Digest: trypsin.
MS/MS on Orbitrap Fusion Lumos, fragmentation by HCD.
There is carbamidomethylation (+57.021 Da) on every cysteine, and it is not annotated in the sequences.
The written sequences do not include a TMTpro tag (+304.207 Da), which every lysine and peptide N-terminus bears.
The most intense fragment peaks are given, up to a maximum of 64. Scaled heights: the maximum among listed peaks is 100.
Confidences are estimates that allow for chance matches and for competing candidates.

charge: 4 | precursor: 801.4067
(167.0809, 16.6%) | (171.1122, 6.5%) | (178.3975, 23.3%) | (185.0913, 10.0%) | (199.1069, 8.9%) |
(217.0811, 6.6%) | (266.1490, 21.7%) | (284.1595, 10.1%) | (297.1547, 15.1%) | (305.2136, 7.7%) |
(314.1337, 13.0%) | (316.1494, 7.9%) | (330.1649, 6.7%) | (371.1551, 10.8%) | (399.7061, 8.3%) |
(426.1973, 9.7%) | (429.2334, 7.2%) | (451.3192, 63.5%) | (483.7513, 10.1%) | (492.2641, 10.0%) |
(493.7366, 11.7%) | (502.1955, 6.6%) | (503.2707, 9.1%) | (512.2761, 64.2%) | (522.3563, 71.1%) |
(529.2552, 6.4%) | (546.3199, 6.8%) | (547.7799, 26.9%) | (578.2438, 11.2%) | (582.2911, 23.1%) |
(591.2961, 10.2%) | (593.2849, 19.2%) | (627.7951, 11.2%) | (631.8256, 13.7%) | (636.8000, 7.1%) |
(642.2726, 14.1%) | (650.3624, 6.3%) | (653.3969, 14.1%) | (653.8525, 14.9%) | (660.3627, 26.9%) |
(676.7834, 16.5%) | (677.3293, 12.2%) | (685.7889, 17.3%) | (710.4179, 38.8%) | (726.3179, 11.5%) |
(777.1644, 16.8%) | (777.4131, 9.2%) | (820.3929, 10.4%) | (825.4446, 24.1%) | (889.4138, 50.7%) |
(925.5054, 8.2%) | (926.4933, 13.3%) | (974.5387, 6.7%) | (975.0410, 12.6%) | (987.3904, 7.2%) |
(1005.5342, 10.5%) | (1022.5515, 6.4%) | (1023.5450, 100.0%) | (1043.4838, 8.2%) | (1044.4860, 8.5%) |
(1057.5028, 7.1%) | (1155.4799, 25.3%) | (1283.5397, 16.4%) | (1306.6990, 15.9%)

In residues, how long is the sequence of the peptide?
It has 25 residues.

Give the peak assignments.
451.3192 = y1 +K; 522.3563 = y2 +A; 653.3969 = y3 +M; 710.4179 = y4 +G; 925.5054 = y6 +TN; 1022.5515 = y7 +P; 546.3199 = b3 +PGS; 660.3627 = b4 +N; 820.3929 = b5 +C; 987.3904 = b6 +S(+79.97); 1155.4799 = b8 +PA; 1283.5397 = b9 +Q; 1005.5342 = y7-NH3; 503.2707 = y7-NH3++; 889.4138 = b6-H3PO4; 1057.5028 = b8-H3PO4; 266.1490 = VPS-H2O internal; 284.1595 = VPS internal; 297.1547 = PAQ internal; 316.1494 = SEV internal; 330.1649 = LSE internal; 429.2334 = VLSE internal; 305.2136 = cleaved tag

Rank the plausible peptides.
PGSNCS(+79.97)PAQSVLSEVPSVPTNGMAK
Match confidence: 90%

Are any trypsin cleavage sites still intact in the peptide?
It has none.

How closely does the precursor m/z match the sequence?
Calculation gives m/z 801.3997, hence an error of +8.7 ppm.

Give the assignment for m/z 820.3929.
It is b5 at m/z 820.3929: the first 5 residues (PGSNC), charge 1+.

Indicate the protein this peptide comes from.
Ubiquitin-like modifier-activating enzyme 1 (UBA1, P22314), residues 19 to 43.